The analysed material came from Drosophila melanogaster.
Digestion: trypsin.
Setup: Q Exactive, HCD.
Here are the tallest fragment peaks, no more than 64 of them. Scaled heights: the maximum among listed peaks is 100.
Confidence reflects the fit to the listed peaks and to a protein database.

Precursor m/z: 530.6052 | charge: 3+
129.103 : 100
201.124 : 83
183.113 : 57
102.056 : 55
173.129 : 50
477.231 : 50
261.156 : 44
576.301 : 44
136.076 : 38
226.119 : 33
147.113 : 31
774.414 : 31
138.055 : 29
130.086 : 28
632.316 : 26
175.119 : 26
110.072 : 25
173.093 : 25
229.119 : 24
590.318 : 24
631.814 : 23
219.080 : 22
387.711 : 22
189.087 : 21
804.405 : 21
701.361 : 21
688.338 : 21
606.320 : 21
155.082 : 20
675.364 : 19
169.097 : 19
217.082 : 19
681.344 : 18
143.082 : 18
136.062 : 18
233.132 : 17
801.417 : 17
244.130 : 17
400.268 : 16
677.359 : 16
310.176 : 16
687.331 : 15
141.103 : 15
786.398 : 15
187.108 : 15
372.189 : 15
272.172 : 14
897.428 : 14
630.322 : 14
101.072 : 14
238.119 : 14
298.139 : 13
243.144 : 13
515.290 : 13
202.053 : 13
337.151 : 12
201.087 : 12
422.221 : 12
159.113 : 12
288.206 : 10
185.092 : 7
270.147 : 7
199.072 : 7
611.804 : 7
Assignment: EVVSENKEVVSENK
Certainty: very high, 99%
Modifications: none; Residues the ladder does not order: E1-V2, S4-K7, S11-E12
Peak annotations:
y1-18: 129.103
a2: 201.124
a1: 102.056
y4: 477.231
y2: 261.156
y5: 576.301
y1: 147.113
y1-17: 130.086
y11^2+ M+1: 632.316
b2: 229.119
y11^2+: 631.814
y7: 804.405
y6: 675.364
y12^2+: 681.344
y2-17: 244.130
b3-18: 310.176
b7: 786.398
y3-18: 372.189
b8-18: 897.428
y2-18: 243.144